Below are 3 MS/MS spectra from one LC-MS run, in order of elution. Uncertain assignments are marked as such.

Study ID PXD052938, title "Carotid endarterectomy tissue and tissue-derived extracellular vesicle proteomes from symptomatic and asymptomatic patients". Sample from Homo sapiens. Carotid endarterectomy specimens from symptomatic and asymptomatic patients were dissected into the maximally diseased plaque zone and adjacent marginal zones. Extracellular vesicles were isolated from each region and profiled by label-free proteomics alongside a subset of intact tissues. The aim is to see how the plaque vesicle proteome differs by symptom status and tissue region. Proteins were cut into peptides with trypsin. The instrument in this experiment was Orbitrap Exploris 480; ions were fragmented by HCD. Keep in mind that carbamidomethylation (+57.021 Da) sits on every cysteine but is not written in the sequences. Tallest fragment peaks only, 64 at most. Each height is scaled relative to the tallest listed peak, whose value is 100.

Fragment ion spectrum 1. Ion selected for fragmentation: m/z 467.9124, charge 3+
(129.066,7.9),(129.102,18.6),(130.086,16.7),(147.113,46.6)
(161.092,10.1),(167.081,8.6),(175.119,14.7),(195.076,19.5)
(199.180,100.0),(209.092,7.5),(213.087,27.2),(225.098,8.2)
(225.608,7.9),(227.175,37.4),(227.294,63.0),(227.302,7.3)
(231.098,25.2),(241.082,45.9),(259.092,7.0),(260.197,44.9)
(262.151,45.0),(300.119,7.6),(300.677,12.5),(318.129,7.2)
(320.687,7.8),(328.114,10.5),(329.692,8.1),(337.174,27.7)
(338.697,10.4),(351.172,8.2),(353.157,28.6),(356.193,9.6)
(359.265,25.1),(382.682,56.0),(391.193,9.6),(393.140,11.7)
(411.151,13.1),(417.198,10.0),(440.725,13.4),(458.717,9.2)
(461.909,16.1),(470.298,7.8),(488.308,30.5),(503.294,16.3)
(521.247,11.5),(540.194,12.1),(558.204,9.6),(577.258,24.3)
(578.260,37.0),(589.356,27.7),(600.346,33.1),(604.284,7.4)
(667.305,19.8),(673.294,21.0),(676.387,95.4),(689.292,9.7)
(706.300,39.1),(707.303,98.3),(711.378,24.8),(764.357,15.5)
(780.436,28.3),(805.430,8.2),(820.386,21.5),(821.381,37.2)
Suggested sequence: HSQPATPT(-h2o)PLQSR (low, 50%); or HSQPAT(-h2o)PTPLQSR (low, 40%); or anything else (very low, 10%)
The fragments leave the site open.
Peaks accounted for (first sequence):
y1	175.119
b2	225.098
b4^2	225.608
y2	262.151
y5^2	300.677
b7-H2O^2	351.172
b3	353.157
precursor-H2O^3	461.909
y4	503.294
b5	521.247
y5	600.346
b6-H2O	604.284
y7	780.436

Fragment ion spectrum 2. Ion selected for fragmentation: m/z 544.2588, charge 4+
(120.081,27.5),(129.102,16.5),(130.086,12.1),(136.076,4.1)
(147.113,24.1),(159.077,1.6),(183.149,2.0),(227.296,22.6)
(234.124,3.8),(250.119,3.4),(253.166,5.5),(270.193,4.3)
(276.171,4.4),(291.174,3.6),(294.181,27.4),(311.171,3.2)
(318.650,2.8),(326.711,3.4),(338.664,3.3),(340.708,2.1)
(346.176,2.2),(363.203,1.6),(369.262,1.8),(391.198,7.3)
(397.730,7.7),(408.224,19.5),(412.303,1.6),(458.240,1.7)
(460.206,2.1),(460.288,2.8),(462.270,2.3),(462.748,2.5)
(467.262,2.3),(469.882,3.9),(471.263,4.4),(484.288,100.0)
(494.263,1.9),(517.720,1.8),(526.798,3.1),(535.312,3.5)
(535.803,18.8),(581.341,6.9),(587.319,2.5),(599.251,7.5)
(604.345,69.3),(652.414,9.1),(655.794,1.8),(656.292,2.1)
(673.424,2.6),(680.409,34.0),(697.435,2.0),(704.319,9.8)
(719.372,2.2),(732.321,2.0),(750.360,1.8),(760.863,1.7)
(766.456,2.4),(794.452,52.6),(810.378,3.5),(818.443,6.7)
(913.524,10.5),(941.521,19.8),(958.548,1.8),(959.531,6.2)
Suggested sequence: unassigned

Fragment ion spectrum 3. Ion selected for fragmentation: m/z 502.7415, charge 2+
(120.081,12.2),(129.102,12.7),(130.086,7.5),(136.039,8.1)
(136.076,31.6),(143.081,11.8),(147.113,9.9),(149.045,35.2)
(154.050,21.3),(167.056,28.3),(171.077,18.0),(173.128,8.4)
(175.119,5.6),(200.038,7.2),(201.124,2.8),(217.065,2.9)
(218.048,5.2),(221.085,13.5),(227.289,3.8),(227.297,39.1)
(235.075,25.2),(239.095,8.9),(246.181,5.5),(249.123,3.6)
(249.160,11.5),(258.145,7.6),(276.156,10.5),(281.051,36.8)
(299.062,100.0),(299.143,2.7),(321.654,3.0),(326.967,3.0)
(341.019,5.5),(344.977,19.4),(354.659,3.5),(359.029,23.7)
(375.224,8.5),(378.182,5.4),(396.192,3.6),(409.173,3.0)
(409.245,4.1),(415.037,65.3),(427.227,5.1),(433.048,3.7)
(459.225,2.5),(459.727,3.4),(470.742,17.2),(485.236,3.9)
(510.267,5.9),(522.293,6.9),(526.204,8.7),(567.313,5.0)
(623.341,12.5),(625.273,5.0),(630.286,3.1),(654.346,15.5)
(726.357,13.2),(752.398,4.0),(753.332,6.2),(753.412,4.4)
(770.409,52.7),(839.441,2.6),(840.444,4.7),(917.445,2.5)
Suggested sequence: SM(ox)FTFVEK (very high, 99%)
Precursor error: -0.0 ppm; Residues whose order the peaks leave open: none
Peaks accounted for:
immonium F	120.081
y1-H2O	129.102
y1-NH3	130.086
y1	147.113
b2-CH4SO	171.077
b2-H2O	217.065
b2	235.075
y2-H2O	258.145
y2	276.156
y3	375.224
y7-CH4SO^2	427.227
y7^2	459.225
precursor-CH4SO^2	470.742
y4	522.293
y5	623.341
y6-H2O	752.398
y6	770.409
y7	917.445